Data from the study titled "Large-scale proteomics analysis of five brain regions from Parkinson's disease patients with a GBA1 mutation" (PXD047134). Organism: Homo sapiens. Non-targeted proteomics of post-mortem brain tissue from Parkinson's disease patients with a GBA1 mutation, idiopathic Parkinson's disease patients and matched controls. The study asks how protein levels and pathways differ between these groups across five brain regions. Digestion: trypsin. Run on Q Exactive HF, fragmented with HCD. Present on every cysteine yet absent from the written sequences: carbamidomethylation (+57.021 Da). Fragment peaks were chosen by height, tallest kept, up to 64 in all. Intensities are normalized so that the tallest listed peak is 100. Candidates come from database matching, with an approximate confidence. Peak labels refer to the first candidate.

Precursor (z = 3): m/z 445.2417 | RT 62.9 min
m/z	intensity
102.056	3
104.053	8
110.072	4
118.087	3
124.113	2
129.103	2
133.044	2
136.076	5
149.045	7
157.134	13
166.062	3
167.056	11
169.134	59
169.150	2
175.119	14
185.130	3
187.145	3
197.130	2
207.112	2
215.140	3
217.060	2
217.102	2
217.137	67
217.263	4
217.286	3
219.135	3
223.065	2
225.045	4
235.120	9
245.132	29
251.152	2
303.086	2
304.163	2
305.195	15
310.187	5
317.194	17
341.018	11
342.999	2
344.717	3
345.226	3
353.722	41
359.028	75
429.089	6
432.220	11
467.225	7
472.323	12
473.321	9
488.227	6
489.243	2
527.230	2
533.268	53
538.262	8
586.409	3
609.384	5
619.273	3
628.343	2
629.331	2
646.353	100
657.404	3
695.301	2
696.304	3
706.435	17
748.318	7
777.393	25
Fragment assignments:
y4	473.321
Imm-M	104.053
b6	748.318
b4	488.227
Imm-E	102.056
y5	586.409
b5	619.273
y1-H2O	129.103
Hits:
  MRAEMELGLRK	90%
Molecular formula: C55H100N18O16S2
Theoretical neutral mass: 1332.7006 Da
Error: +2.0 ppm
Share of listed intensity explained: 5%
Bond coverage: 4 of 10
Species: Homo sapiens
Order not fixed by the main ion series: M1-E4, G8-K11
Another precursor seems to contribute: LMITDAAR, 2+, precursor 445.74. Ions: y1 175.119, b2 245.132, y3 317.194, y4 432.220, y5 533.268, y6 646.353, y7 777.393